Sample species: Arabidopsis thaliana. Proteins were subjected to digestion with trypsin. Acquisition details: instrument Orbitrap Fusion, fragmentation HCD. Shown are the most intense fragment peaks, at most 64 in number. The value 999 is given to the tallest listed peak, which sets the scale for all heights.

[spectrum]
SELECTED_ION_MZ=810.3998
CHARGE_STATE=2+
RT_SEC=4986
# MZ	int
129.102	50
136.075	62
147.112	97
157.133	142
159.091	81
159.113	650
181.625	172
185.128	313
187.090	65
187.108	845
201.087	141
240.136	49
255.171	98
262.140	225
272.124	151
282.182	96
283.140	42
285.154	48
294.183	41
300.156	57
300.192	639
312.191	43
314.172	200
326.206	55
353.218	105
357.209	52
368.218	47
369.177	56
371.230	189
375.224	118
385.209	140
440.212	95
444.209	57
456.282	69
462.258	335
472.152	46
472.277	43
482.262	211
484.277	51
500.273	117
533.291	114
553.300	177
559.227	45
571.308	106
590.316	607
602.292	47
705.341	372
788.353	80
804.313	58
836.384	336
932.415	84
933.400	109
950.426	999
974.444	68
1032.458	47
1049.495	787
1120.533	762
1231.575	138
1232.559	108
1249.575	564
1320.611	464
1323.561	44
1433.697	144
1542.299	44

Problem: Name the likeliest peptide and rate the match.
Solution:
1) SVLAEAVNMDGASLDK (prob. 0.99)

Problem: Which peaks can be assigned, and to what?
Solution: 129.10: y1-H2O, 147.11: y1, 157.13: internal LA-CO, 159.11: a2, 185.13: internal LA, 187.11: b2, 201.09: internal AE, 262.14: y2, 272.12: internal AEA, 282.18: b3-H2O, 285.15: internal AVN, 300.16: internal EAV, 300.19: b3, 314.17: internal LAE, 353.22: b4-H2O, 371.23: b4, 375.22: y3, 385.21: internal LAEA, 462.26: y4, 472.28: a5, 482.26: b5-H2O, 500.27: b5, 533.29: y5, 553.30: b6-H2O, 571.31: b6, 590.32: y6, 705.34: y7, 836.38: y8, 932.42: y9-H2O, 933.40: y9-NH3, 950.43: y9, 1032.46: y10-NH3, 1049.50: y10, 1120.53: y11, 1231.58: y12-H2O, 1232.56: y12-NH3, 1249.58: y12, 1320.61: y13, 1433.70: y14

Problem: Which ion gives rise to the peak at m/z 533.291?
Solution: Peak at m/z 533.291, assigned y5: the last 5 residues (ASLDK), charge 1+.

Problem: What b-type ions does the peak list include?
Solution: b2, b3, b4, b5 and b6.